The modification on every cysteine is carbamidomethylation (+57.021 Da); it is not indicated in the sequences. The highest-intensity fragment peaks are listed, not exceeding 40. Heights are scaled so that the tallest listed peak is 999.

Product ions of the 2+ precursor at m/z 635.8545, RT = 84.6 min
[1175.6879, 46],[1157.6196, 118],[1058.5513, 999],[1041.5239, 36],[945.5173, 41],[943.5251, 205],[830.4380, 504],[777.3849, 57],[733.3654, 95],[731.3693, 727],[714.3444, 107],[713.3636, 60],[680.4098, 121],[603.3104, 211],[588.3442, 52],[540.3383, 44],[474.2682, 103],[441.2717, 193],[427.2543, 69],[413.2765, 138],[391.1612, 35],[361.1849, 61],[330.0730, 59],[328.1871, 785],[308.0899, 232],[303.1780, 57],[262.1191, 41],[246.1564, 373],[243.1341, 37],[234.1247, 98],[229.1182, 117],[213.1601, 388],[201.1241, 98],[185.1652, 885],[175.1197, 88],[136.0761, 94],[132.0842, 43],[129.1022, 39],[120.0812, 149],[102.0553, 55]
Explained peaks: 175.12 y1 +R, 246.16 y2 +A, 361.18 y3 +D, 474.27 y4 +L, 603.31 y5 +E, 731.37 y6 +Q, 830.44 y7 +V, 943.53 y8 +L, 1058.55 y9 +D, 1157.62 y10 +V, 213.16 b2 +IV, 328.19 b3 +D, 441.27 b4 +L, 540.34 b5 +V, 713.36 y6-H2O, 714.34 y6-NH3, 1041.52 y9-NH3, 185.17 a2, 413.28 a4, 201.12 int. DL-CO, 229.12 int. DL, 243.13 int. EL, 427.25 int. VDLV, 102.06 immonium E
Candidate sequences:
- IVDLVQELDAR (0.99)
Molecular formula: C55H95N15O19
Intensity explained: 84%
Residues the ladder does not order: none

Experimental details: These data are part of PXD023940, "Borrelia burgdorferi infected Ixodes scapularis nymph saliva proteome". Recorded for this sample: organism: Ixodes scapularis; material: saliva. The peptides come from proteins digested with trypsin. MS instrument: Q Exactive.